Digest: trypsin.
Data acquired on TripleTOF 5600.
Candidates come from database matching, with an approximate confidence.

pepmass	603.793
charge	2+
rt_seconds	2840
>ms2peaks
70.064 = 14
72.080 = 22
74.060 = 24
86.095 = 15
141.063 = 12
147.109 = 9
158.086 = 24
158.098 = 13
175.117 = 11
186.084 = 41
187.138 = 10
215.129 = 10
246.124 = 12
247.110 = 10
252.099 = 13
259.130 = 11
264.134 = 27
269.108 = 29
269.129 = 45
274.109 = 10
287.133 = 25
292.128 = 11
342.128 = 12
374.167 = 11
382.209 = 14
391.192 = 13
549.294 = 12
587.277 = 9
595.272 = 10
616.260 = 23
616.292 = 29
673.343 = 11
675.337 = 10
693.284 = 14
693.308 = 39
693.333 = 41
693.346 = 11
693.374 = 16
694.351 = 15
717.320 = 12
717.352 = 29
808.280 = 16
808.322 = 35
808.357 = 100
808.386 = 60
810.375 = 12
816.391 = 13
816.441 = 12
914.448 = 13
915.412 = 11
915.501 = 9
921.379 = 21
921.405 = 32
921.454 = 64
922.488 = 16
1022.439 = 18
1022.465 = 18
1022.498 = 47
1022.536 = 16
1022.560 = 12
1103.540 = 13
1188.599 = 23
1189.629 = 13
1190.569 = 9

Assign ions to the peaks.
147.109 = y1, 616.292 = y5, 717.352 = y6, 816.391 = y7, 915.501 = y8, 292.128 = b2, 391.192 = b3, 274.109 = b2-18, 374.167 = b3-17, 914.448 = b8-18, 915.412 = b8-17, 264.134 = a2, 595.272 = p-17^2, 70.064 = immonium P, 72.080 = immonium V, 74.060 = immonium T

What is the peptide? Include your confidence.
QYVVTPEDQK
Confidence: secure, 99%
Alternative assignments: -
Probably co-isolated: NATIDGSTMAAR (2+, m/z 604.29): 175.117 = y1, 186.084 = b2, 287.133 = b3, 693.333 = y7, 808.357 = y8, 921.454 = y9, 1022.498 = y10